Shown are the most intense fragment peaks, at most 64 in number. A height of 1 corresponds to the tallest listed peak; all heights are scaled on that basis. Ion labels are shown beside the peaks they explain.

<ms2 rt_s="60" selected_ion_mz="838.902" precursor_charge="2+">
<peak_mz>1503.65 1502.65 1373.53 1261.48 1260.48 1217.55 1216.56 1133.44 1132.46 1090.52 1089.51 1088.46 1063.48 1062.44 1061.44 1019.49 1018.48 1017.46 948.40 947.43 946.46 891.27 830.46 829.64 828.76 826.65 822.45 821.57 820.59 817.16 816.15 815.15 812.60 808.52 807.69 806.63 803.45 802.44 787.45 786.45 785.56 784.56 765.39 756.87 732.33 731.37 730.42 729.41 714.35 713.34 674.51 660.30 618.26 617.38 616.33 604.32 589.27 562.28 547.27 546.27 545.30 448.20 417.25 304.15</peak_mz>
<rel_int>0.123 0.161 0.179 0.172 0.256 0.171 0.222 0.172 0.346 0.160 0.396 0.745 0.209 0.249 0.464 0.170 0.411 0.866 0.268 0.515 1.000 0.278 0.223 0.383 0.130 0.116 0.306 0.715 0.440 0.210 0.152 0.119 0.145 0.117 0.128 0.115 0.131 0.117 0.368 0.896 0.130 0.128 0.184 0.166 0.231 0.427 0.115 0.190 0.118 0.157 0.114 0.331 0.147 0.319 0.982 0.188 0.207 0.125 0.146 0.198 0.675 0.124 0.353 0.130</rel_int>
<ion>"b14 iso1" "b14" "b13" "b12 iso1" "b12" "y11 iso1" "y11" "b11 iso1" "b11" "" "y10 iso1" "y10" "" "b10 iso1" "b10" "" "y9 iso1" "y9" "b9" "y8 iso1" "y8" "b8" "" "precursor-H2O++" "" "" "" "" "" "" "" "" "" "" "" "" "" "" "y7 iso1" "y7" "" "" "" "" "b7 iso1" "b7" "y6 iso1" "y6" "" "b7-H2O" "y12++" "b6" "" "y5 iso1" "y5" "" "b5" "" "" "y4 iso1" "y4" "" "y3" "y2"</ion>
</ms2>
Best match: ITDMQAAC[+57.0215]GLAQLER, near certain
Modified residues: carbamidomethylation on C8; Monoisotopic mass: 1675.8022 Da; Share of listed intensity explained: 72%; Bonds covered: 12 of 14; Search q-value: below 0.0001; Neutral mass: 1675.789 Da

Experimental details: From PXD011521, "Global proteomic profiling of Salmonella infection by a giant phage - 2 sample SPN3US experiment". The protease used was trypsin. Run on LTQ Orbitrap Velos. Low-resolution MS/MS; allow 0.5 m/z on fragment masses.